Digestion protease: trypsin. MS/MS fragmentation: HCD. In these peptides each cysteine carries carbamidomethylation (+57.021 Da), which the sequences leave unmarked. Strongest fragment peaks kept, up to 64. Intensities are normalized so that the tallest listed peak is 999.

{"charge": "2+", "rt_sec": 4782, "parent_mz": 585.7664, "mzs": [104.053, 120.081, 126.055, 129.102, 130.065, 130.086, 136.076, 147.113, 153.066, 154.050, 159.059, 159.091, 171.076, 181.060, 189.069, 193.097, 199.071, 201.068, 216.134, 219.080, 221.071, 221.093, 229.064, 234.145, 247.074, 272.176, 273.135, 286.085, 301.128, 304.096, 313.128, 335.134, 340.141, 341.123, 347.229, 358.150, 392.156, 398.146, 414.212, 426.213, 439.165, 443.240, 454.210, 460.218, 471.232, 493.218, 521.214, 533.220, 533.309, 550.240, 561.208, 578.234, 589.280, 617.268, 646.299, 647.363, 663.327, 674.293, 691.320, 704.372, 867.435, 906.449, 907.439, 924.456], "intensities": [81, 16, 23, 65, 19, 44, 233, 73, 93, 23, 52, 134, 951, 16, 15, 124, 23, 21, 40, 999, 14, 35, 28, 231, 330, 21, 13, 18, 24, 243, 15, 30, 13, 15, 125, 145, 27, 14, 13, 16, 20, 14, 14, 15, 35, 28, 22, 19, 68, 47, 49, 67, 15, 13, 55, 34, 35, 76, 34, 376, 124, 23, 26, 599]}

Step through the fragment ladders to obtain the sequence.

The neutral mass calculated from the precursor m/z 585.7664 and charge 2+ is 1169.518 Da.

y series from the C-terminal end, starting value H2O + H+ (19.018):
y1 147.113: +128.095 = K
y2 234.145: +87.032 = S
y3 347.229: +113.084 = L/I
y4 533.309: +186.080 = W
y6 704.372: +171.063 = possibly G + N (order not shown)
y7 867.435: +163.063 = Y
y8 924.456: +57.021 = G
Difference between MH+ and the last y ion: 246.07 = possibly D + M (order not shown)

The b ions, taken from the N-terminus, build up from a proton (1.007):
b2 247.074: +246.067 = possibly D + M (order not shown)
b3 304.096: +57.022 = G

Together the steps give {246.067}GY{171.063}WLSK, with each open stretch written as its mass. Each L may be isoleucine.

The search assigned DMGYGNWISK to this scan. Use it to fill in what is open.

The gap of 246.067 is DM, calculated 246.067.
The gap of 171.063 is GN, calculated 171.064.
Whole peptide: calculated 1169.518 Da, measured 1169.518.

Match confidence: 0.99
Identified fragments: 219.080 a2 | 924.456 y8 | 704.372 y6 | 247.074 b2 | 304.096 b3 | 136.076 imm Y | 234.145 y2 | 358.150 GNW internal | 159.091 imm W | 347.229 y3 | 867.435 y7 | 193.097 GY-CO internal | 104.053 imm M | 147.113 y1 | 533.309 y4 | 129.102 y1-H2O | 130.086 y1-NH3 | 216.134 y2-H2O | 221.093 GY internal | 471.232 GNWI internal | 335.134 YGN internal | 229.064 b2-H2O | 392.156 GYGN internal | 301.128 NW internal | 906.449 y8-H2O | 521.214 YGNW internal | 286.085 b3-H2O | 189.069 MG internal | 414.212 NWI internal | 273.135 NW-CO internal